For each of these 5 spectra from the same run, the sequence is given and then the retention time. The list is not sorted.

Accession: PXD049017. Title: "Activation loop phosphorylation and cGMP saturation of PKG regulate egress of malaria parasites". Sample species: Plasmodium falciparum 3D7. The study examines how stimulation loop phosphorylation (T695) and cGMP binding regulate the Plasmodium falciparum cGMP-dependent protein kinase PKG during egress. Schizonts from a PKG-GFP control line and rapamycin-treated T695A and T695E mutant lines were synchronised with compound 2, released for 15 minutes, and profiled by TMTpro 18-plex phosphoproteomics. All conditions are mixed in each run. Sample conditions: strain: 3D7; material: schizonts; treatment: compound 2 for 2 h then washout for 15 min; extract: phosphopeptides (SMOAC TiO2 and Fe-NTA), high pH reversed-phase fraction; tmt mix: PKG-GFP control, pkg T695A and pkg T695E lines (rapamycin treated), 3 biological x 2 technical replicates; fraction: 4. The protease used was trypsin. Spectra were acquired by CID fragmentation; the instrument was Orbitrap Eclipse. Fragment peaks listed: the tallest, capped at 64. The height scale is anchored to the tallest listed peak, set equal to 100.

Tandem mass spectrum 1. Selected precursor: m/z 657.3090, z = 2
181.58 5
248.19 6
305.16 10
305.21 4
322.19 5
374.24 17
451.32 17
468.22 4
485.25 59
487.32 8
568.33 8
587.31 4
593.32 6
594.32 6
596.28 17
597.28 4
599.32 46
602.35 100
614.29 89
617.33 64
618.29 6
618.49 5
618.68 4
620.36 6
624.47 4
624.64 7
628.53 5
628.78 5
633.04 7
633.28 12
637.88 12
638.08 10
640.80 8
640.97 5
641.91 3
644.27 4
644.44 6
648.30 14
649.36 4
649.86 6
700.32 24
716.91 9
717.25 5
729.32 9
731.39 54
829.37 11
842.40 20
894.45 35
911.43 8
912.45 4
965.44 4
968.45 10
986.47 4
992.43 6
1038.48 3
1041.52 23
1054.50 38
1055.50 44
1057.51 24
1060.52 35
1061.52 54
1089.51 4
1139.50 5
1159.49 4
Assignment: (+304.21)-S(+79.97)LDEYFR
Conf.: almost certain, 99%
Labelled peaks: 602.35 -> b3-H3PO4, 614.29 -> y4, 485.25 -> y3, 731.39 -> b4-H3PO4, 894.45 -> b5-H3PO4, 700.32 -> b3, 1041.52 -> b6-H3PO4, 842.40 -> y6, 596.28 -> y4-H2O, 648.30 -> p-H2O^2+, 829.37 -> b4, 305.16 -> y2-NH3, 729.32 -> y5, 487.32 -> b2-H3PO4, 992.43 -> b5, 322.19 -> y2, 1139.50 -> b6, 468.22 -> y3-NH3, 305.21 -> whole tag
tR = 98.8 min

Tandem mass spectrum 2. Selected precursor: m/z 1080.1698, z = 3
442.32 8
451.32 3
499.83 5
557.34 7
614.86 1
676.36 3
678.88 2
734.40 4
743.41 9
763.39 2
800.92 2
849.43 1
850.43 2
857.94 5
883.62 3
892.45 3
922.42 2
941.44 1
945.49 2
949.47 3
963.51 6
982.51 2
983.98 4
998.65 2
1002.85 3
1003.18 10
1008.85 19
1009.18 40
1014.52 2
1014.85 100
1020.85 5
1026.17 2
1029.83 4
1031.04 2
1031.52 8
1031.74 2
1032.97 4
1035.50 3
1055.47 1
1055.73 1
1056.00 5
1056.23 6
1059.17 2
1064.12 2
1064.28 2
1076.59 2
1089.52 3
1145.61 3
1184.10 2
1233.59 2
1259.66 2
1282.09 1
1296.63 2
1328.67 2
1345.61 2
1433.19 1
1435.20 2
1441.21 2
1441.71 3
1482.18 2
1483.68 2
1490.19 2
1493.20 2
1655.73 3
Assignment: (+304.21)-NQESSILS(+79.97)NS(+79.97)NDEQDDDK(+304.21)K(+304.21)
Conf.: almost certain, 99%
Labelled peaks: 743.41 -> y7^2+, 442.32 -> y2^2+, 557.34 -> y4^2+, 963.51 -> b6, 499.83 -> y3^2+, 857.94 -> y9^2+, 1032.97 -> y12-H3PO4^2+, 734.40 -> y7-H2O^2+, 1655.73 -> b12-H3PO4, 892.45 -> y10-H3PO4^2+, 1145.61 -> b8-H3PO4, 451.32 -> y1, 1089.52 -> y13-H3PO4^2+, 949.47 -> y11-H3PO4^2+, 676.36 -> b3, 883.62 -> y2, 678.88 -> y6^2+, 763.39 -> b4, 1345.61 -> b18-H3PO4^2+, 1259.66 -> b9-H3PO4, 800.92 -> y8^2+, 1076.59 -> b7, 945.49 -> b6-H2O, 998.65 -> y3, 850.43 -> b5, 941.44 -> y10^2+, 1282.09 -> y16^2+, 614.86 -> y5^2+, 849.43 -> y9-NH3^2+
tR = 71.1 min

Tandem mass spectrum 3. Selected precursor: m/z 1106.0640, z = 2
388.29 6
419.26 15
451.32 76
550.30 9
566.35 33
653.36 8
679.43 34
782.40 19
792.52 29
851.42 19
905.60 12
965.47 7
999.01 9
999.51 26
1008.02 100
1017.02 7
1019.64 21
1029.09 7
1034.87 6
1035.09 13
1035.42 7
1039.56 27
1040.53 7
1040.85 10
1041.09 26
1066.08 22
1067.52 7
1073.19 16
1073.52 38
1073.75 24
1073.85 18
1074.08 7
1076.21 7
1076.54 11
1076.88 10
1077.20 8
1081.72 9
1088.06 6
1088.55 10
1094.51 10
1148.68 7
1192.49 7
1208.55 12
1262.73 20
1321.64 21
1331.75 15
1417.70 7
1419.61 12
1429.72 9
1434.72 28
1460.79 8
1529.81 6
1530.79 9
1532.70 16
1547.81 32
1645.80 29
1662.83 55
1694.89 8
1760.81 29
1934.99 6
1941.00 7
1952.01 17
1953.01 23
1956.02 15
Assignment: (+304.21)-NFSES(+79.97)NENLLLDK(+304.21)
Conf.: almost certain, 99%
Labelled peaks: 451.32 -> y1, 1662.83 -> b12-H3PO4, 679.43 -> y3, 566.35 -> y2, 1547.81 -> b11-H3PO4, 1760.81 -> b12, 792.52 -> y4, 1434.72 -> b10-H3PO4, 1019.64 -> y6, 1321.64 -> b9-H3PO4, 1262.73 -> y8, 851.42 -> b5-H3PO4, 782.40 -> b4, 1532.70 -> b10, 419.26 -> b1, 1331.75 -> y9-H3PO4, 1208.55 -> b8-H3PO4, 1419.61 -> b9, 905.60 -> y5, 1094.51 -> b7-H3PO4, 1429.72 -> y9, 1460.79 -> y10-H3PO4, 653.36 -> b3, 1694.89 -> y12-H3PO4, 965.47 -> b6-H3PO4, 1148.68 -> y7, 1192.49 -> b7
tR = 108.3 min

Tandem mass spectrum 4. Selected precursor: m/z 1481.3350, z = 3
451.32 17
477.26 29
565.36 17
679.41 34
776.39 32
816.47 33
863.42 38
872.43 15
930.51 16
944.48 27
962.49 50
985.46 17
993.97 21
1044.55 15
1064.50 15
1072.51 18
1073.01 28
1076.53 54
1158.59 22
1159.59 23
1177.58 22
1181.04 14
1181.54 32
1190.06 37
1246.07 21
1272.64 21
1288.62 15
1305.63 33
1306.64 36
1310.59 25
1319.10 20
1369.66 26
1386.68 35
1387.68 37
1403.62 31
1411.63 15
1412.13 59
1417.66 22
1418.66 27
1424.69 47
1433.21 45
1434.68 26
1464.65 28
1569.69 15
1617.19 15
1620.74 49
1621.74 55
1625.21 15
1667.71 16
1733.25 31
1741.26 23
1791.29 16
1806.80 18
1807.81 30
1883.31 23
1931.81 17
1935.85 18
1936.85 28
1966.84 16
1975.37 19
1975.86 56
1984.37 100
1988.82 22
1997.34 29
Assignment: (+304.21)-GDANNSVNTQEGEGEEESFSANEENINNNNNHNNK(+304.21)
Conf.: almost certain, 99%
Labelled peaks: 1621.74 -> b13 isotope, 1076.53 -> b8, 962.49 -> b7, 1620.74 -> b13, 863.42 -> b6, 1387.68 -> y9 isotope, 1306.64 -> b10 isotope, 1386.68 -> y9, 679.41 -> y3, 816.47 -> y4, 1305.63 -> b10, 1181.54 -> y18-NH3^2+ isotope, 776.39 -> b5, 1807.81 -> b15 isotope, 477.26 -> b2, 1073.01 -> y16^2+ isotope, 1936.85 -> b16 isotope, 1418.66 -> b11-NH3 isotope, 944.48 -> b7-H2O, 1369.66 -> y9-NH3, 1434.68 -> b11, 1159.59 -> y7 isotope, 1177.58 -> b9, 1417.66 -> b11-NH3, 1158.59 -> y7, 1272.64 -> y8, 1806.80 -> b15, 1935.85 -> b16, 1072.51 -> y16^2+, 565.36 -> y2, 451.32 -> y1, 930.51 -> y5, 1044.55 -> y6, 1411.63 -> y22^2+, 1181.04 -> y18-NH3^2+
tR = 51.4 min

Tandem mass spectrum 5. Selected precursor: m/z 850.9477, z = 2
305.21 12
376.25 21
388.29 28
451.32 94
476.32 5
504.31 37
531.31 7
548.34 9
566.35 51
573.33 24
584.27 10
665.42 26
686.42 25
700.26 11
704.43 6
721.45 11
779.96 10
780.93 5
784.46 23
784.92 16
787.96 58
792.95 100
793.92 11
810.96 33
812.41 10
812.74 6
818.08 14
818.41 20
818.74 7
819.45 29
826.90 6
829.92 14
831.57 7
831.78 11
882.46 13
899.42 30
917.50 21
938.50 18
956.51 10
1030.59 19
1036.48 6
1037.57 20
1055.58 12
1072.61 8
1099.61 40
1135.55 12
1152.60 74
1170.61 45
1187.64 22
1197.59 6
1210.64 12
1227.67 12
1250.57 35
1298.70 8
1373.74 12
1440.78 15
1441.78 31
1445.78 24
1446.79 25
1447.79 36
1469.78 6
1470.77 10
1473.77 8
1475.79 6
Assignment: (+304.21)-AQS(+79.97)IDHVDK(+304.21)
Conf.: almost certain, 99%
Labelled peaks: 451.32 -> y1, 1152.60 -> b8-H3PO4, 566.35 -> y2, 1099.61 -> y7-H3PO4, 504.31 -> b2, 1250.57 -> b8, 899.42 -> b5, 665.42 -> y3, 686.42 -> b4-H3PO4, 573.33 -> b3-H3PO4, 784.46 -> y4-H2O, 376.25 -> b1, 917.50 -> y5, 1037.57 -> b7-H3PO4, 1030.59 -> y6, 938.50 -> b6-H3PO4, 305.21 -> whole tag, 1135.55 -> b7, 1227.67 -> y8-H3PO4, 548.34 -> y2-H2O, 1036.48 -> b6, 1197.59 -> y7, 476.32 -> a2
tR = 45.5 min